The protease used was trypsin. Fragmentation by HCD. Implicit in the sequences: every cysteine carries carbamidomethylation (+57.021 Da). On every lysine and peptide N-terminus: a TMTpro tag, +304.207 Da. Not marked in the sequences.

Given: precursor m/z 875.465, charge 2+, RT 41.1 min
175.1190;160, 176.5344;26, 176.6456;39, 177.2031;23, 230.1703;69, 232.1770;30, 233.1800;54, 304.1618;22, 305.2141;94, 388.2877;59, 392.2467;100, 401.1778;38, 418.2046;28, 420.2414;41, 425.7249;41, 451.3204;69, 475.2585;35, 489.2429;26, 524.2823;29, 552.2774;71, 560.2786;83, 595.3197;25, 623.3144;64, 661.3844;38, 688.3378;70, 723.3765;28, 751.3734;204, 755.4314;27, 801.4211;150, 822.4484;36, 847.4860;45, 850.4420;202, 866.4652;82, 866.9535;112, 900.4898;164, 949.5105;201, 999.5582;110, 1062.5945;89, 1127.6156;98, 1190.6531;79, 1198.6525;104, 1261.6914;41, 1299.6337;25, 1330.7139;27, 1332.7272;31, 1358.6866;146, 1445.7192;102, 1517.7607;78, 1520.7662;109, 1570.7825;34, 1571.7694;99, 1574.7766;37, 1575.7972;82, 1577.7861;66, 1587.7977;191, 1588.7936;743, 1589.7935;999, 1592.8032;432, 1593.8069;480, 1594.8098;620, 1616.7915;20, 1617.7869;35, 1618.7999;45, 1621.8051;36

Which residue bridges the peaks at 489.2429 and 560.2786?
The gap equals 71.0357 and corresponds to alanine (A), which has a residue mass of 71.0371.

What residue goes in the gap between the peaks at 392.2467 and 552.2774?
Peak-to-peak difference 160.0307; matches cysteine (C) with carbamidomethylation, residue mass 160.0306.

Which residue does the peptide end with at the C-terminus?
Arginine (R).

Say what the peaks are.
y1 +R = 175.1190, y2 +E = 304.1618, y3 +N = 418.2046, y4 +A = 489.2429, y5 +A = 560.2786, y6 +Q = 688.3378, y7 +L = 801.4211, y8 +V = 900.4898, y9 +V = 999.5582, y10 +Q = 1127.6156, y11 +A = 1198.6525, y12 +C = 1358.6866, b1 +S = 392.2467, b2 +C = 552.2774, b3 +A = 623.3144, b4 +Q = 751.3734, b5 +V = 850.4420, b6 +V = 949.5105, b7 +L = 1062.5945, b8 +Q = 1190.6531, b9 +A = 1261.6914, b10 +A = 1332.7272, y3-NH3 = 401.1778, a2 = 524.2823, a3 = 595.3197, a4 = 723.3765, a5 = 822.4484, prec-H2O++ = 866.4652, prec-NH3++ = 866.9535, whole tag = 305.2141

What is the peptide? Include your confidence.
SCAQVVLQAANER
Posterior probability: 99%